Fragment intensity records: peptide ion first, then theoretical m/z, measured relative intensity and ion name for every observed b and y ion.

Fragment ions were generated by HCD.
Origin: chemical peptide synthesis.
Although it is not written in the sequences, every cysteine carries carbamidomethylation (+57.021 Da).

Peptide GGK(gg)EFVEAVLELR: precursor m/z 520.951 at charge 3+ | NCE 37
115.050 / 300 (b2);
175.119 / 1801 (y1);
265.668 / 300 (y4 2+);
288.203 / 4800 (y2);
317.153 / 100 (b5 2+);
357.188 / 1100 (b3);
417.246 / 4099 (y3);
431.209 / 100 (b7 2+);
486.231 / 1100 (b4);
530.330 / 10000 (y4);
629.398 / 4700 (y5);
633.299 / 2200 (b5);
700.435 / 5098 (y6);
732.367 / 1500 (b6);
829.478 / 3601 (y7);
861.410 / 700 (b7);
928.546 / 300 (y8);
932.447 / 800 (b8);
1031.516 / 100 (b9)

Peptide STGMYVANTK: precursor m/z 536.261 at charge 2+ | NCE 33
147.113 / 2100 (y1);
189.087 / 3501 (b2);
246.108 / 3000 (b3);
248.160 / 1300 (y2);
348.190 / 300 (y6 2+);
362.203 / 2800 (y3);
377.149 / 500 (b4);
433.241 / 6899 (y4);
532.309 / 5400 (y5);
695.372 / 10000 (y6);
826.413 / 2000 (y7);
883.434 / 9702 (y8)

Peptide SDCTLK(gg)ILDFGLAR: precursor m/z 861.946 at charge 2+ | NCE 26
175.119 / 2500 (y1);
246.156 / 1500 (y2);
363.097 / 1100 (b3);
416.262 / 2300 (y4);
464.145 / 1300 (b4);
563.330 / 4700 (y5);
573.835 / 1100 (y9 2+);
577.229 / 2200 (b5);
678.357 / 6499 (y6);
680.901 / 1300 (y11 2+);
760.916 / 3999 (y12 2+);
791.441 / 9199 (y7);
818.430 / 1000 (y13 2+);
819.367 / 5498 (b6);
904.525 / 10000 (y8);
932.451 / 3601 (b7);
1045.535 / 2900 (b8);
1146.663 / 7998 (y9);
1160.562 / 2300 (b9);
1259.747 / 2700 (y10);
1307.630 / 1000 (b10);
1360.795 / 1500 (y11);
1548.773 / 1200 (b13)